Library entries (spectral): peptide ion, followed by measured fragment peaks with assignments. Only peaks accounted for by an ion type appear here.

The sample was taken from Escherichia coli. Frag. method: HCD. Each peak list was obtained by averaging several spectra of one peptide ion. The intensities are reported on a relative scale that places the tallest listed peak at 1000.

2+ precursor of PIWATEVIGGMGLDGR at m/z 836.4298
peak 183.151 I=1000 a2+, peak 211.146 I=724 b2+, peak 762.364 I=677 y8+, peak 875.450 I=597 y9+, peak 1204.607 I=502 y12+, peak 159.093 I=487 Imm-W, peak 232.142 I=467 y2+, peak 1461.725 I=434 y14+,
peak 974.512 I=410 y10+, peak 1275.644 I=382 y13+, peak 175.120 I=332 y1+, peak 468.262 I=309 b4+, peak 397.226 I=284 b3+, peak 1103.562 I=281 y11+, peak 371.210 I=167 internal IWA, peak 797.424 I=163 b7+,
peak 705.337 I=160 y7+, peak 698.356 I=158 b6+, peak 680.346 I=157 b6-H2O+, peak 228.136 I=124 internal IGG
Est. probability: 0.99

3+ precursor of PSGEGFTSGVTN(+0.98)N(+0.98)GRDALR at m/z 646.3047
peak 175.119 I=1000 y1+, peak 920.428 I=766 y18++, peak 876.912 I=458 y17++, peak 401.712 I=444 y7++, peak 344.199 I=437 y6++, peak 783.876 I=373 y15++, peak 157.097 I=263 a2+, peak 681.839 I=261 y13++,
peak 158.092 I=235 y1-NH3+, peak 185.092 I=216 b2+, peak 631.318 I=153 y12++, peak 687.388 I=150 y6+, peak 802.424 I=132 y7+, peak 755.370 I=131 y14++, peak 371.157 I=107 b4+
Est. probability: 0.99

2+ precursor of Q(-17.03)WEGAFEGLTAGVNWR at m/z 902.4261
peak 484.184 I=1000 b4+, peak 973.524 I=913 y9+, peak 555.221 I=761 b5+, peak 803.418 I=741 y7+, peak 298.119 I=674 b2+, peak 631.333 I=546 y5+, peak 1102.567 I=538 y10+, peak 1249.636 I=461 y11+,
peak 475.242 I=338 y3+, peak 175.120 I=208 y1+, peak 427.162 I=207 b3+, peak 916.503 I=164 y8+, peak 334.141 I=160 internal FEG, peak 277.119 I=151 internal FE, peak 361.198 I=129 y2+, peak 270.125 I=122 a2+,
peak 527.221 I=105 a5+, peak 215.140 I=102 internal LT, peak 159.092 I=90 Imm-W, peak 574.312 I=87 y4+, peak 258.109 I=80 internal EGA, peak 230.114 I=68 internal TAG, peak 458.217 I=66 y3-NH3+, peak 537.210 I=65 b5-H2O+,
peak 187.072 I=62 internal EG, peak 1377.692 I=57 y13+, peak 466.173 I=57 b4-H2O+, peak 888.350 I=57 b8+, peak 197.129 I=56 internal LT-H2O, peak 280.109 I=52 b2-H2O+, peak 276.135 I=52 internal GAF, peak 831.330 I=49 b7+,
peak 956.502 I=44 y9-NH3+
Est. probability: 0.99

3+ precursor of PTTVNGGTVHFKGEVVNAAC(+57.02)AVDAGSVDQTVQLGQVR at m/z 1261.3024
peak 1572.797 I=1000 y15+, peak 1386.734 I=757 y13+, peak 459.267 I=752 y4+, peak 700.410 I=652 y6+, peak 1457.770 I=513 y14+, peak 1143.611 I=489 y10+, peak 1902.933 I=463 y18+, peak 1671.864 I=411 y16+,
peak 572.351 I=382 y5+, peak 1742.901 I=378 y17+, peak 1973.971 I=344 y19+, peak 1028.584 I=306 y9+, peak 1329.711 I=245 y12+, peak 900.525 I=223 y8+, peak 570.288 I=215 b6+, peak 799.478 I=194 y7+,
peak 274.187 I=162 y2+, peak 553.261 I=158 b6-NH3+, peak 2159.052 I=123 y21+, peak 2045.008 I=109 y20+, peak 1272.630 I=90 y25++ isotope, peak 402.246 I=83 y3+, peak 385.208 I=82 internal GEVV, peak 1555.783 I=65 y15-NH3+,
peak 1554.783 I=60 y15-H2O+, peak 1885.916 I=57 y18-NH3+, peak 1272.130 I=52 y25++
Est. probability: 0.99